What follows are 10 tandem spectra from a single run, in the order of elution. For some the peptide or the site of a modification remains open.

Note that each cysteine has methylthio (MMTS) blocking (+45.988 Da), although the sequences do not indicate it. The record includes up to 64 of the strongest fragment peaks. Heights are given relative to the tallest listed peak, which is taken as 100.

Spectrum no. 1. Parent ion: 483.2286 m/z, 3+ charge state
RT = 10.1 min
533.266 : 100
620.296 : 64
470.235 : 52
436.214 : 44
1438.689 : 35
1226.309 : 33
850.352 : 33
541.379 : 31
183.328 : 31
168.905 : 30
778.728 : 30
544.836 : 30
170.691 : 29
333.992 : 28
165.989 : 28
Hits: {"RTPDKDDSPSSSR": 0.90}
Mass error: -4.1 ppm
Bonds covered: 5 of 12
Peak annotations: 436.214 is y4, 533.266 is y5, 620.296 is y6, 850.352 is y8, 470.235 is b4

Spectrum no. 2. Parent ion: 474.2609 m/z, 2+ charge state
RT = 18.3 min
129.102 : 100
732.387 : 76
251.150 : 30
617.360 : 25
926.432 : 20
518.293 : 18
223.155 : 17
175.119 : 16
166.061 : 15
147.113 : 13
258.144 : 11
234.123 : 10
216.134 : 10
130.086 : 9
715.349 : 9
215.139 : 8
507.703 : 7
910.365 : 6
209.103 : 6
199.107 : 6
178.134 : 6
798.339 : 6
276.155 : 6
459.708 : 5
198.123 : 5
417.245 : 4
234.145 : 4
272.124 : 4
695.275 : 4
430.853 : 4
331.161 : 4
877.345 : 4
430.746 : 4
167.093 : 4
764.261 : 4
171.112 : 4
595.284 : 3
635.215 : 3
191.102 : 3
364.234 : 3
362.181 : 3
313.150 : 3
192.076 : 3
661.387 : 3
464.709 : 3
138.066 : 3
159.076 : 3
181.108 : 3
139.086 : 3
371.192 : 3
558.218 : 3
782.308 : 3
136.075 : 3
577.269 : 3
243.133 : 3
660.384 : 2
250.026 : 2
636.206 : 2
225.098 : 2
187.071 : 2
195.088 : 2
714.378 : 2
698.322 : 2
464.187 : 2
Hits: {"SKDVTIER": 0.95}
Mass error: -1.2 ppm
Bonds covered: 6 of 7
Species: Marchantia polymorpha
Peak annotations: 175.119 is y1, 417.245 is y3, 518.293 is y4, 617.360 is y5, 732.387 is y6, 430.746 is y7 2+, 216.134 is b2, 331.161 is b3, 714.378 is y6-H2O, 198.123 is b2-H2O, 199.107 is b2-NH3, 313.150 is b3-H2O

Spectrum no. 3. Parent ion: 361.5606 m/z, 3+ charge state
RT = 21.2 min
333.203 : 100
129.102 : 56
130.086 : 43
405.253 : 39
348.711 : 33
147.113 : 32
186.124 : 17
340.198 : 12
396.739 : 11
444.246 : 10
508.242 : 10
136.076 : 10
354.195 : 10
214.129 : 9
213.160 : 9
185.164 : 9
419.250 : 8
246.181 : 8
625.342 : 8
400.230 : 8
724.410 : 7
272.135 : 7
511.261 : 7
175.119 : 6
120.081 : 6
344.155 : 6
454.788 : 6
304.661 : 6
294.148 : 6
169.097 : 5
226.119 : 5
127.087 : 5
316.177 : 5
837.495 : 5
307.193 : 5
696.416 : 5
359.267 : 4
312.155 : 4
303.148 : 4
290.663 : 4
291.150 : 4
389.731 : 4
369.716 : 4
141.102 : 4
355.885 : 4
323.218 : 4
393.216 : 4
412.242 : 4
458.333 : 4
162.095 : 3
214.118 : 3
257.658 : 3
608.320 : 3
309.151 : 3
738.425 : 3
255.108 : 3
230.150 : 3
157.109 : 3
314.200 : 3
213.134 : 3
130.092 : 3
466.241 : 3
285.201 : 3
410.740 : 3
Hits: {"DRKPQVLVK": 0.95}
Mass error: -0.7 ppm
Bonds covered: 7 of 8
Peak annotations: 147.113 is y1, 246.181 is y2, 359.267 is y3, 458.333 is y4, 323.218 is y8 3+, 272.135 is b2, 400.230 is b3, 625.342 is b5, 724.410 is b6, 837.495 is b7, 419.250 is b7 2+, 129.102 is y1-H2O, 130.086 is y1-NH3, 255.108 is b2-NH3, 608.320 is b5-NH3, 304.661 is b5-NH3 2+, 354.195 is b6-NH3 2+, 410.740 is b7-NH3 2+, 696.416 is a6, 355.885 is p-NH3 3+

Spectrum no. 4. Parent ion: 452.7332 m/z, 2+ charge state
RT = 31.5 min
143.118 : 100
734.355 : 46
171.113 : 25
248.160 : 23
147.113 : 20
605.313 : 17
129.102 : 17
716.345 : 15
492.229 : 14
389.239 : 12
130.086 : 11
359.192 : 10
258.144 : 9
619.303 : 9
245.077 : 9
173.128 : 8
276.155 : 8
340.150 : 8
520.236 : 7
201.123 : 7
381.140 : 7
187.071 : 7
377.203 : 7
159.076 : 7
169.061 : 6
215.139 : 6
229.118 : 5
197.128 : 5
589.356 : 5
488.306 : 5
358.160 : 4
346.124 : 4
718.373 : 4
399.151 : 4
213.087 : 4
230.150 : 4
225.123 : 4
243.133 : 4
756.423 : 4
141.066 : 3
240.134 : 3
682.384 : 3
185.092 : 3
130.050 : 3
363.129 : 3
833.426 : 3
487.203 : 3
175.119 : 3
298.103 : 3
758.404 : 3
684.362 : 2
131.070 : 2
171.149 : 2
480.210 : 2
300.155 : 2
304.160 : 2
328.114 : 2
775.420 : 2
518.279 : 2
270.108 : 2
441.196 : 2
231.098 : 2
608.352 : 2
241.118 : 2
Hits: {"AVELDETK": 0.99}
Mass error: -3.4 ppm
Bonds covered: 7 of 7
Species: Marchantia polymorpha
Peak annotations: 147.113 is y1, 248.160 is y2, 377.203 is y3, 492.229 is y4, 605.313 is y5, 734.355 is y6, 833.426 is y7, 171.113 is b2, 300.155 is b3, 129.102 is y1-H2O, 130.086 is y1-NH3, 230.150 is y2-H2O, 359.192 is y3-H2O, 716.345 is y6-H2O, 143.118 is a2, 201.123 is VE-CO internal, 213.087 is ET-H2O internal, 215.139 is EL-CO internal, 225.123 is EL-H2O internal, 229.118 is VE internal, 231.098 is ET internal, 243.133 is EL internal, 245.077 is DE internal, 328.114 is DET-H2O internal, 340.150 is ELD-H2O internal, 346.124 is DET internal, 358.160 is ELD internal, 487.203 is ELDE internal

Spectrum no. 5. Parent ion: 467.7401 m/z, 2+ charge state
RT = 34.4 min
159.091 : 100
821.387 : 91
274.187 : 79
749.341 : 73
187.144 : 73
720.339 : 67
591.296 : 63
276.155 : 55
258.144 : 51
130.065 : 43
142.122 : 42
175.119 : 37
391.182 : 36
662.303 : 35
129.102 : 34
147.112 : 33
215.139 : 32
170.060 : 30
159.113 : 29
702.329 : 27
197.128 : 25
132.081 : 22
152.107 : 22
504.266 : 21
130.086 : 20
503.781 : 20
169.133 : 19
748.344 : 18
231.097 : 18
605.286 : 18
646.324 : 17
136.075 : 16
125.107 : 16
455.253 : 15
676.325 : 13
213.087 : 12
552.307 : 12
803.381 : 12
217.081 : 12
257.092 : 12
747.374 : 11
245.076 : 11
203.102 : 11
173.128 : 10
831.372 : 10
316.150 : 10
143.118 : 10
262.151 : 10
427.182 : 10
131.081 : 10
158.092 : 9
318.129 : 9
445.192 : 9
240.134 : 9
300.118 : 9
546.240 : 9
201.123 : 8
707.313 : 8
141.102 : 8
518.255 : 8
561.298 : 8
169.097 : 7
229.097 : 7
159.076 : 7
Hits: {"LTESLDEK": 0.99}
Mass error: +0.2 ppm
Bonds covered: 7 of 7
Species: Marchantia polymorpha
Peak annotations: 147.112 is y1, 276.155 is y2, 391.182 is y3, 504.266 is y4, 591.296 is y5, 720.339 is y6, 821.387 is y7, 215.139 is b2, 129.102 is y1-H2O, 130.086 is y1-NH3, 258.144 is y2-H2O, 702.329 is y6-H2O, 803.381 is y7-H2O, 197.128 is b2-H2O, 187.144 is a2, 300.118 is TES-H2O internal, 316.150 is SLD internal, 318.129 is TES internal, 445.192 is ESLD internal

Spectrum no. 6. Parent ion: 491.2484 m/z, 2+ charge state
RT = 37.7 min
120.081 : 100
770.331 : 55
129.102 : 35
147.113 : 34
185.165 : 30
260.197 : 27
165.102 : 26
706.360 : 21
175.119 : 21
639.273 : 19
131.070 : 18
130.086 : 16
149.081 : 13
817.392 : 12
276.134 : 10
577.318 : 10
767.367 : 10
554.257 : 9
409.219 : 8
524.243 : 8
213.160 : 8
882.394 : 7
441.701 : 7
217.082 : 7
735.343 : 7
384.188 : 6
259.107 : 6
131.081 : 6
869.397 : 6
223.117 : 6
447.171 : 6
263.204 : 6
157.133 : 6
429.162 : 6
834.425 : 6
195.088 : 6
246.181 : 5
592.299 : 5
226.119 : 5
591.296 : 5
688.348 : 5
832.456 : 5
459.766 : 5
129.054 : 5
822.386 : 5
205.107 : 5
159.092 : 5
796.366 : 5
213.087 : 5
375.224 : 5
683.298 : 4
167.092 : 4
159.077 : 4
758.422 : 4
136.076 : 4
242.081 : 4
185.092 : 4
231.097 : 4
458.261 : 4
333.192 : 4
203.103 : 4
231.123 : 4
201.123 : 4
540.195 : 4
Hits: {"FQETTDIK": 0.95}
Mass error: +0.8 ppm
Bonds covered: 6 of 7
Species: Marchantia polymorpha
Peak annotations: 147.113 is y1, 260.197 is y2, 375.224 is y3, 577.318 is y5, 706.360 is y6, 834.425 is y7, 276.134 is b2, 129.102 is y1-H2O, 130.086 is y1-NH3, 458.261 is y4-H2O, 688.348 is y6-H2O, 817.392 is y7-NH3, 259.107 is b2-NH3, 447.171 is ETTD internal, 120.081 is F immonium
Likely co-fragmented peptide: LVSEYTDR, 2+, precursor 491.74. Ions: 175.119 is y1, 213.160 is b2, 554.257 is y4, 592.299 is b5, 683.298 is y5, 770.331 is y6, 869.397 is y7

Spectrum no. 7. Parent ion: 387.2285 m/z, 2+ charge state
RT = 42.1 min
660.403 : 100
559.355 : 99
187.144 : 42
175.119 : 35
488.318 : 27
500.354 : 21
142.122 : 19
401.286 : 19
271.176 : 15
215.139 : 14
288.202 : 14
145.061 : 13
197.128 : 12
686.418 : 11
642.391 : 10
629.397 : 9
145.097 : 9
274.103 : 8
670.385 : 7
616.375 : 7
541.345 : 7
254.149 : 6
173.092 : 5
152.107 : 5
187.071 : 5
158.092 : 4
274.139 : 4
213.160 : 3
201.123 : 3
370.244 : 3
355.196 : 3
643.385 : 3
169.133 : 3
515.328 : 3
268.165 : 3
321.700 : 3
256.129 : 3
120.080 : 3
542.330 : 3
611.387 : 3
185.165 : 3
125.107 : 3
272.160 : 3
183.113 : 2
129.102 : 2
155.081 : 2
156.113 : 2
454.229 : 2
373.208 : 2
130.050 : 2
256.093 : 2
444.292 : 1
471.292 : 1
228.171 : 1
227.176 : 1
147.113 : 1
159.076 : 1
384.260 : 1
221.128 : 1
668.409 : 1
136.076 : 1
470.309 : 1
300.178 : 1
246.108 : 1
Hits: {"SGEVLLR": 0.98}
Mass error: -2.4 ppm
Bonds covered: 6 of 6
Peak annotations: 175.119 is y1, 288.202 is y2, 401.286 is y3, 500.354 is y4, 629.397 is y5, 686.418 is y6, 145.061 is b2, 274.103 is b3, 158.092 is y1-NH3, 271.176 is y2-NH3, 384.260 is y3-NH3, 611.387 is y5-H2O, 668.409 is y6-H2O, 256.093 is b3-H2O, 246.108 is a3

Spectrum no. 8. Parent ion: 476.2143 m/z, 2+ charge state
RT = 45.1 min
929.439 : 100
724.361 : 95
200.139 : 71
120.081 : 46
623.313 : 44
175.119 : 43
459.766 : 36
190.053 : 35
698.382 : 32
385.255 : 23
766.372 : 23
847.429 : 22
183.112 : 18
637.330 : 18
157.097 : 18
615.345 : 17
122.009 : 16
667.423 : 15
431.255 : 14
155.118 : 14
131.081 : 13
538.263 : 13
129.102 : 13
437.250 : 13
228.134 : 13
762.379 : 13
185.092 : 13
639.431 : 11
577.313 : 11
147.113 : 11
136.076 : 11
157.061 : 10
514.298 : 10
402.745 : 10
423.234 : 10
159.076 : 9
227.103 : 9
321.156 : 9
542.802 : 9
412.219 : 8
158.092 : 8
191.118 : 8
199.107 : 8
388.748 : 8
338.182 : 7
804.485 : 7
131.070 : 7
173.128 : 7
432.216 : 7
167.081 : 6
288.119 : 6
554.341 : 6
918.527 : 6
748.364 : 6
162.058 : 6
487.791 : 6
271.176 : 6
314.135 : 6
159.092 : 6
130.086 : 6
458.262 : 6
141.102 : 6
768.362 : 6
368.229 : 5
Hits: {"(ac)-M(ox)M(ox)TEPLR": 0.80, "other": 0.20}
Peak annotations: 175.119 is y1, 385.255 is y3, 514.298 is y4, 615.345 is y5, 762.379 is y6, 190.053 is b1, 158.092 is y1-NH3, 271.176 is y2-NH3, 368.229 is y3-NH3, 698.382 is y6-CH4SO, 162.058 is a1

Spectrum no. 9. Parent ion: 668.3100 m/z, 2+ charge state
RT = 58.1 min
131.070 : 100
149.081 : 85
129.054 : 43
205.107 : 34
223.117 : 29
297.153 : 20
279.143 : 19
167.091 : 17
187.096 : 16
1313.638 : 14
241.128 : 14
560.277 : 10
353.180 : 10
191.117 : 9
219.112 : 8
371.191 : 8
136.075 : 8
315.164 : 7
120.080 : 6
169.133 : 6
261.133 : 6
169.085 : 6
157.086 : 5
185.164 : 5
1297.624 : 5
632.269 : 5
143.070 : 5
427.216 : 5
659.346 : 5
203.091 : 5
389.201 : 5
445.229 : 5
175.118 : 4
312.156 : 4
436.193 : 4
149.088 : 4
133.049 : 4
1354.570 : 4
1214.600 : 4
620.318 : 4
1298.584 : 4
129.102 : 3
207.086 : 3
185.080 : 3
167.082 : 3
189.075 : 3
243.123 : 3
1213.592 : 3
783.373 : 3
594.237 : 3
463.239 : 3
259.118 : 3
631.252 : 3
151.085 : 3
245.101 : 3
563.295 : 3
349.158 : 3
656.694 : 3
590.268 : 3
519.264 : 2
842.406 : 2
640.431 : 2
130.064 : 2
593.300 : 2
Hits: none found

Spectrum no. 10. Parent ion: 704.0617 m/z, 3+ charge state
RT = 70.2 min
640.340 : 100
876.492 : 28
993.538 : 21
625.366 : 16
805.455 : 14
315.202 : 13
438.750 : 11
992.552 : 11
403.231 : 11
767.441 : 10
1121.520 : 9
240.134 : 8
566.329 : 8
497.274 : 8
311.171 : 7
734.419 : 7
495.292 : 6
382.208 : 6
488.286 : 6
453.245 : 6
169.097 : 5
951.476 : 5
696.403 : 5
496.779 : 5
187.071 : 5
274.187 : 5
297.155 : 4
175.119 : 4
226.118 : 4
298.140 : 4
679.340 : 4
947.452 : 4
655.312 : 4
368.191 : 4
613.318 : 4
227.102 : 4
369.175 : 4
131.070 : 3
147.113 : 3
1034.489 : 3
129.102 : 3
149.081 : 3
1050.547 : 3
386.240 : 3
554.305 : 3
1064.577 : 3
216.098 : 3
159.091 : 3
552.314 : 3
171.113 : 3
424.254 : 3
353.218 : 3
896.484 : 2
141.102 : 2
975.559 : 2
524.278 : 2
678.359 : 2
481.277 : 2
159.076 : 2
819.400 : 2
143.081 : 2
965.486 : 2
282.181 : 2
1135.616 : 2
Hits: unknown

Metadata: Source species: Marchantia polymorpha. Proteolysis: trypsin. The measurements used Orbitrap Exploris 480 as the mass spectrometer and HCD for fragmentation.